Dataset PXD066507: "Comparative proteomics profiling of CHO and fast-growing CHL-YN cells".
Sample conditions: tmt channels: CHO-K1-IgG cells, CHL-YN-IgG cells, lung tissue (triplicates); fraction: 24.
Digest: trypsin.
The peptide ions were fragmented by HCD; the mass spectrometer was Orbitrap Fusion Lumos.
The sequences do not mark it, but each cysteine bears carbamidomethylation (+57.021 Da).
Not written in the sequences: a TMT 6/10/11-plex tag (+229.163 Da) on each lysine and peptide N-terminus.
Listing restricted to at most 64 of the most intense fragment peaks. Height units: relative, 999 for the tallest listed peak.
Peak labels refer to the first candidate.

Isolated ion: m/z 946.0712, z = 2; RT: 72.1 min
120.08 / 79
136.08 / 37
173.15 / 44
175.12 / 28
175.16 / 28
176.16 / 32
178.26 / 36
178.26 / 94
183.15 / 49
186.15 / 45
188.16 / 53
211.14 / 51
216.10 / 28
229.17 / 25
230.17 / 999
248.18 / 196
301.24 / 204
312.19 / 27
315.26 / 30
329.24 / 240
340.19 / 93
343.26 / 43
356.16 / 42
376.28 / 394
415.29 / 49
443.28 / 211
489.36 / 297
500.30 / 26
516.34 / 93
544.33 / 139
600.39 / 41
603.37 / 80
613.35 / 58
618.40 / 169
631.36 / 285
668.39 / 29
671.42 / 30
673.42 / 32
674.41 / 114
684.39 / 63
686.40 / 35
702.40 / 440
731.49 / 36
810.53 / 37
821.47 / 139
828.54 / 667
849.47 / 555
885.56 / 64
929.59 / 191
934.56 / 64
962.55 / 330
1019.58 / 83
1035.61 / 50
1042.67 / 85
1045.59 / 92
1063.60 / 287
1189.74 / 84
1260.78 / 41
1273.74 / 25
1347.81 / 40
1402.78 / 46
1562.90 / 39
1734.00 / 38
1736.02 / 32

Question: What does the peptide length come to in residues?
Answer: Peptide length = 13 residues.

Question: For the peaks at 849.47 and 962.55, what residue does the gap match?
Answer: gap=113.08; residue=leucine or isoleucine (L/I); residue mass=113.08

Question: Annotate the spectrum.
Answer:
| m/z | ion |
|---|---|
| 376.28 | y1 |
| 489.36 | y2 |
| 618.40 | y3 |
| 731.49 | y4 |
| 828.54 | y5 |
| 929.59 | y6 |
| 1042.67 | y7 |
| 1189.74 | y8 |
| 1260.78 | y9 |
| 1347.81 | y10 |
| 674.41 | y10^2 |
| 1562.90 | y12 |
| 329.24 | b1 |
| 443.28 | b2 |
| 544.33 | b3 |
| 631.36 | b4 |
| 702.40 | b5 |
| 849.47 | b6 |
| 962.55 | b7 |
| 1063.60 | b8 |
| 1273.74 | b10 |
| 1402.78 | b11 |
| 600.39 | y3-18 |
| 810.53 | y5-18 |
| 613.35 | b4-18 |
| 684.39 | b5-18 |
| 1045.59 | b8-18 |
| 301.24 | a1 |
| 415.29 | a2 |
| 516.34 | a3 |
| 603.37 | a4 |
| 821.47 | a6 |
| 934.56 | a7 |
| 1035.61 | a8 |
| 183.15 | internal PL-28 |
| 211.14 | internal PL |
| 216.10 | internal NT |
| 312.19 | internal LTP |
| 340.19 | internal PLE |
| 120.08 | immonium F |
| 230.17 | tag ion |

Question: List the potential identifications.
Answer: VNTSAFLTPLELK (very strong)